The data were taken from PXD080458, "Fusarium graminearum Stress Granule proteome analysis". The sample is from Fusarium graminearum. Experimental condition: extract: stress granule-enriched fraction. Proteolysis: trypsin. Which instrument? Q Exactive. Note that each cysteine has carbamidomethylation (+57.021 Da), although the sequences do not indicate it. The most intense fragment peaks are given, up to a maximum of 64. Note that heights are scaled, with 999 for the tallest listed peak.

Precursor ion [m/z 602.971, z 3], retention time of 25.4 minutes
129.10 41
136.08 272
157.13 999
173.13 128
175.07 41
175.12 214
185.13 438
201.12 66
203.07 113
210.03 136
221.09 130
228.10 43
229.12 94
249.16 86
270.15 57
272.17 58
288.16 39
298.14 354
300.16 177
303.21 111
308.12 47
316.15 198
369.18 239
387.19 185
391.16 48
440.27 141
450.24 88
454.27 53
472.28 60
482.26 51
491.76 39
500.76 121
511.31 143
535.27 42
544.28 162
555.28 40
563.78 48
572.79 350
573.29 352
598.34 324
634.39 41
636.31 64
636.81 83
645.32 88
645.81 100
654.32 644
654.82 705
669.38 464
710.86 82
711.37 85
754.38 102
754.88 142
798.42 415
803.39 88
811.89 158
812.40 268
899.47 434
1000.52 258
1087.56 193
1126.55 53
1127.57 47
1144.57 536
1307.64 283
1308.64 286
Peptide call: ALDSIYGSTTEASAHKR
Certainty: 99%
Other contenders: nothing close
PTMs: none
Matched intensity: 92%
Bond coverage: 15 of 16
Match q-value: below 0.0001
Measured neutral mass: 1805.891 Da
Order not shown by the fragments: A1-L2
Marked peaks:
129.10 41 unknown
136.08 272 imm(Y)
157.13 999 a2
173.13 128 internal SI-CO
175.07 41 internal DS-CO
175.12 214 y1
185.13 438 b2
201.12 66 internal SI
203.07 113 internal DS
210.03 136 unknown
221.09 130 internal YG
228.10 43 unknown
229.12 94 internal LD
249.16 86 unknown
270.15 57 unknown
272.17 58 unknown
288.16 39 unknown
298.14 354 internal LDS-H2O
300.16 177 b3
303.21 111 y2
308.12 47 internal YGS
316.15 198 internal LDS
369.18 239 b4-H2O
387.19 185 b4
391.16 48 unknown
440.27 141 y3
450.24 88 y8^2+
454.27 53 unknown
472.28 60 unknown
482.26 51 b5-H2O
491.76 39 y9-H2O^2+
500.76 121 y9^2+
511.31 143 y4
535.27 42 y10-H2O^2+
544.28 162 y10^2+
555.28 40 unknown
563.78 48 y11-H2O^2+
572.79 350 y11^2+
573.29 352 y11^2+ iso1
598.34 324 y5
634.39 41 unknown
636.31 64 unknown
636.81 83 unknown
645.32 88 unknown
645.81 100 y12-NH3^2+
654.32 644 y12^2+
654.82 705 y12^2+ iso1
669.38 464 y6
710.86 82 y13^2+
711.37 85 y13^2+ iso1
754.38 102 y14^2+
754.88 142 y14^2+ iso1
798.42 415 y7
803.39 88 y15-NH3^2+
811.89 158 y15^2+
812.40 268 y15^2+ iso1
899.47 434 y8
1000.52 258 y9
1087.56 193 y10
1126.55 53 y11-H2O
1127.57 47 unknown
1144.57 536 y11
1307.64 283 y12
1308.64 286 y12 iso1